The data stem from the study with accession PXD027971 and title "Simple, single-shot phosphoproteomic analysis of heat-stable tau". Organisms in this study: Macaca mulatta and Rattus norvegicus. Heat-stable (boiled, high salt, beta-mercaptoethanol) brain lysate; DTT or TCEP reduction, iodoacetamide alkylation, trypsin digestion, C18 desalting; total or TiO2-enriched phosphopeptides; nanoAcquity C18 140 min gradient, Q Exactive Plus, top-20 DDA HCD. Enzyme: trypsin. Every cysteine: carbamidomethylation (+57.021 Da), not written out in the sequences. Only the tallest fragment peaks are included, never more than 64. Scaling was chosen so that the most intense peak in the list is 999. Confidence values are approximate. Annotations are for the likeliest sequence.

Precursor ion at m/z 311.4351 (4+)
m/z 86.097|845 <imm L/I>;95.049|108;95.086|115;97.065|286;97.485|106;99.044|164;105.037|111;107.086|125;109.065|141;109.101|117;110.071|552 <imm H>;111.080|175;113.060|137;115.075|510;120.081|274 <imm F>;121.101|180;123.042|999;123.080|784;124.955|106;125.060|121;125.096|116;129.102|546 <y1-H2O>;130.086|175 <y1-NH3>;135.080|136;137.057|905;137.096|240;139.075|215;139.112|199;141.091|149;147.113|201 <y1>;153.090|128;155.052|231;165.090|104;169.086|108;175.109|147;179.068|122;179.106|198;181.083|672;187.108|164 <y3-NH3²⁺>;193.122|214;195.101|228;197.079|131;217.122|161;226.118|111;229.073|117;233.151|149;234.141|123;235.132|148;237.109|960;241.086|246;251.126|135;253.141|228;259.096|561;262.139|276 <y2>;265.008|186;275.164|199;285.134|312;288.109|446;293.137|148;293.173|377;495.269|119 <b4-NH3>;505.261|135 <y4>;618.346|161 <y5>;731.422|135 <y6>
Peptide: KVFHILDKDK
ID confidence: almost certain
Molecular formula: C58H95N15O15 | Calculated mass: 1241.7132 Da | Precursor error: -1.5 ppm | Matched intensity: 21% | Bonds covered: 5 of 9 | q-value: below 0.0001 | Measured neutral mass: 1241.711 Da | Order not fixed by the main ion series: K1-H4, D7-K8